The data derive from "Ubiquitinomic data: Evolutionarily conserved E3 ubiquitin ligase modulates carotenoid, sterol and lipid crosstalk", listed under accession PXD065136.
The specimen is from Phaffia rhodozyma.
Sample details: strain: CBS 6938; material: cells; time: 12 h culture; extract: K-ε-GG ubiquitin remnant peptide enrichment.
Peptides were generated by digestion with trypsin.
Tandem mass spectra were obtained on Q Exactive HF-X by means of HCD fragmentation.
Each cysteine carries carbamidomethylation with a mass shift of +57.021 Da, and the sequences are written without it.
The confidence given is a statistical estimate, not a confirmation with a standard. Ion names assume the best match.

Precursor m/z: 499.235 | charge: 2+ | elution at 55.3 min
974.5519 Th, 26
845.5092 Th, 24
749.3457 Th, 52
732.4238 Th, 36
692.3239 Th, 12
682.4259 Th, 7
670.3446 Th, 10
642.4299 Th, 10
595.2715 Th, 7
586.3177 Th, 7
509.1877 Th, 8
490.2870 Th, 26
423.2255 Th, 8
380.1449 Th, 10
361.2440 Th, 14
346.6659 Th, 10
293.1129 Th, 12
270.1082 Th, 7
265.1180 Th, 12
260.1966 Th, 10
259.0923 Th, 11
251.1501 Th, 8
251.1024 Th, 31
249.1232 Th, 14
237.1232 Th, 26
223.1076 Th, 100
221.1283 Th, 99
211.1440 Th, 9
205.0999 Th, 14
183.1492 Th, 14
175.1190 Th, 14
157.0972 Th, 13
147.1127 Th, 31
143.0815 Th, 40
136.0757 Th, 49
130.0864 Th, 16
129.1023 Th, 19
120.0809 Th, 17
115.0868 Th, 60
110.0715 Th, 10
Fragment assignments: 120.0809 Imm-F | 129.1023 y1-H2O | 130.0864 y1-NH3 | 147.1127 y1 | 221.1283 a2 | 249.1232 b2 | 270.1082 int PGD | 346.6659 y6²⁺ | 423.2255 y3 | 595.2715 y5 | 692.3239 y6 | 749.3457 y7
ID: TFGPGDFEK (confidence 99%)
Molecular formula: C46H64N10O15
Theoretical neutral mass: 996.4553 Da
Cleavages seen: 5 of 8
Protein match: Predicted ubiquitin regulatory protein (A0A0F7SGB3)
Location: 297-305
Taxon: Phaffia rhodozyma
Order taken from the database: T1-F2, G5-D6, F7-E8